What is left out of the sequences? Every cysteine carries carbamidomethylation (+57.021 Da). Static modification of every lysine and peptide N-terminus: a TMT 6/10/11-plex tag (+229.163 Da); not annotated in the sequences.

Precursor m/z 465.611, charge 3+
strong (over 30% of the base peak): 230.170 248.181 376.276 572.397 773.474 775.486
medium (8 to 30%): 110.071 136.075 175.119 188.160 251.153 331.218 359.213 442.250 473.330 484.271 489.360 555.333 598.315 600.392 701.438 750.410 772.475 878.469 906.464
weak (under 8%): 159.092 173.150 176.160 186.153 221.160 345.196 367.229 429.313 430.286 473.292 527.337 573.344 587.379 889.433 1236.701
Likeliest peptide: RDNYQIK
Estimated confidence: fairly confident, 95%
Competing matches: none close
Mods: only the fixed ones
Molecular formula: C56[13C]8H105N15[15N]2O17
Calculated mass: 1393.8083 Da
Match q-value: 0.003
Source protein: Protocadherin Fat 1 (FAT1, Q14517)
Residues: 2880-2886
Peak annotations:
- 136.075: Imm-Y
- 230.170: tag ion
- 251.153: b2(2+)
- 376.276: y1
- 484.271: b2-17
- 489.360: y2
- 598.315: b3-17
- 600.392: y3-17
- 878.469: a5
- 889.433: b5-17
- 906.464: b5

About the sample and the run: The biological material was derived from Homo sapiens. Secretomes dried, processed by SP3, digested with trypsin/LysC, TMT-labelled, pooled, high-pH reversed-phase fractionated into 8 fractions; nanoLC C18 50 cm, DDA on Q Exactive Plus or Orbitrap Fusion Lumos. The sample: material: secretome (cell culture supernatant). Protein cleavage by trypsin.